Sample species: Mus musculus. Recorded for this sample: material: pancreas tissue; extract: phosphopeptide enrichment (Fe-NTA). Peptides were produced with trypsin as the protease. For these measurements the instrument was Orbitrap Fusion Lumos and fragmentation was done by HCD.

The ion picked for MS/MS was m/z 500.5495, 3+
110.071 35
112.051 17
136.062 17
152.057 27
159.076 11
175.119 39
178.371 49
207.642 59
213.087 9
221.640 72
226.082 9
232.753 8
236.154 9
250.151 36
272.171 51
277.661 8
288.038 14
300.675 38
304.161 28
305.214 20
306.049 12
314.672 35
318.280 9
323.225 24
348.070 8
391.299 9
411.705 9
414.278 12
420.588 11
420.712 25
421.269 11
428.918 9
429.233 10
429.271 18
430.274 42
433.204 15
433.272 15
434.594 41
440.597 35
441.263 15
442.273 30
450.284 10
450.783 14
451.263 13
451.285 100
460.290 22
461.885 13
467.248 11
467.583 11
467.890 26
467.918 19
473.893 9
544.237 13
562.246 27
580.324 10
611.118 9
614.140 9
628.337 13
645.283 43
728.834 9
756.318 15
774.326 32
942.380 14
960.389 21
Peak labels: 175.119 y(1); 304.161 y(2); 433.204 y(3); 562.246 y(4); 442.273 b(1); 221.640 b(1) 2+; 250.151 b(2) 2+; 628.337 b(3); 314.672 b(3) 2+; 544.237 y(4)-H2O; 645.283 y(5)-H3PO4; 774.326 y(6)-H3PO4; 960.389 y(8)-H3PO4; 420.712 b(5)-H3PO4 2+; 414.278 a(1); 467.890 p-H3PO4 3+; 110.071 imm(H); 305.214 whole tag
Peptide: (+304.21)-HGEET(+79.97)EEER (prob. 0.99)
Chemical formula: C51[13C]7H92N15[15N]2O27P; Theoretical neutral mass: 1498.6262 Da; Error: +0.3 ppm; Intensity explained: 37%; Cleavages seen: 7 of 8; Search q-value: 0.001; Taxon: Mus musculus; Measured neutral mass: 1498.627 Da; Order not fixed by the main ion series: E4-T5